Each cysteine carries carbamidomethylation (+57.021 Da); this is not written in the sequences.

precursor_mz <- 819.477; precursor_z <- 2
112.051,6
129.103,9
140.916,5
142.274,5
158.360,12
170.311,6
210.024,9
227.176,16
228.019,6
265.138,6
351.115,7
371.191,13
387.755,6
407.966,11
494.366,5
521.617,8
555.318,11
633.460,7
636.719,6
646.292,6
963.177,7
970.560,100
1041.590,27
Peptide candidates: {"LLAGELAPVSGEIGLAK": "60%"}
Measured neutral mass: 1636.939 Da
Peak labels:
970.560: y10
1041.590: y11
227.176: b2
129.103: y1-H2O
371.191: int(LAGE)

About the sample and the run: The analysed material came from Escherichia coli. The sample: strain: chi1488 (minicell-producing); material: minicells (cell poles); extract: anti-GFP pull-down of MS2-GFP-bound RNA, on-bead tryptic digest. Proteins were proteolysed with trypsin. The instrument used was Q Exactive Plus. Note that fragments of known charge are reported as if singly charged.